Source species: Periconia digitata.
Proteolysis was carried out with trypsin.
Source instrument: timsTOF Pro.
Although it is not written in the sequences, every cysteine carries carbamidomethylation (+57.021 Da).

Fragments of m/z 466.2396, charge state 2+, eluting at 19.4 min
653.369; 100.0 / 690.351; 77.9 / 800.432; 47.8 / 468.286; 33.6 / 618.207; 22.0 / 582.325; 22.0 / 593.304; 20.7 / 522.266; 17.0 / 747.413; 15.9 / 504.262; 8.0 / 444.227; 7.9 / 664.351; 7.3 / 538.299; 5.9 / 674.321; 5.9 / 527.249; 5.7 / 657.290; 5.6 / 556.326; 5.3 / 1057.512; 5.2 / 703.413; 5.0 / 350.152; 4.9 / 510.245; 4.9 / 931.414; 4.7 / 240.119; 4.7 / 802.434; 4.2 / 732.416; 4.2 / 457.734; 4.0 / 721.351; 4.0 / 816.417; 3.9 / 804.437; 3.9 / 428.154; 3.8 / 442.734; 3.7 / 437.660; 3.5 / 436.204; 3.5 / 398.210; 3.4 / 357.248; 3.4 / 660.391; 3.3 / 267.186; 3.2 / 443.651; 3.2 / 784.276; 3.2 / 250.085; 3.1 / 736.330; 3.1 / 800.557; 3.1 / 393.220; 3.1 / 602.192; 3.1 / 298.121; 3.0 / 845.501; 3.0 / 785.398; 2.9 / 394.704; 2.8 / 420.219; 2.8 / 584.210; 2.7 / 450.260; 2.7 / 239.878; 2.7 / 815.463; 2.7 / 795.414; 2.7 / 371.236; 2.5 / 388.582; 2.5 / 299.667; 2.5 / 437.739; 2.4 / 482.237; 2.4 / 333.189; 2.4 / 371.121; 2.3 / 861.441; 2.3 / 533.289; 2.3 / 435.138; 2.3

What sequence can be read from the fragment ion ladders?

The 2+ precursor at m/z 466.2396 corresponds to a neutral mass of 930.465 Da.

From a start of water plus a proton (19.018), the y ions read from the C-terminal end:
y 371.236: +352.218 = residues not identified by this step
y 468.286: +97.050 = P
y 582.325: +114.039 = N
y 653.369: +71.044 = A
y 800.432: +147.063 = F
Beyond the last y ion, up to the whole peptide (MH+): 131.04 = M

Beginning at a proton (1.007), read the b ions from the N-terminus:
b 350.152: +349.145 = tentatively W + Y, order unknown
b 816.417: +466.265 = residues not identified by this step
Subtracting water and the last b ion from MH+: 97.04 = P

Across the two ladders, b 816.417 to the complement of y 371.236: 255.17 = tentatively R + V, order unknown

From these steps alone: MFANP{255.17}P.

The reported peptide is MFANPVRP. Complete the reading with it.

Gap 255.17 -> VR (255.170)
The whole peptide comes to 930.475 Da, against 930.465 measured.

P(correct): 99%
Assigned peaks:
- b3, 350.152
- y3, 371.236
- precursor-NH3²⁺, 457.734
- y4, 468.286
- y5, 582.325
- y6, 653.369
- y7, 800.432
- b7, 816.417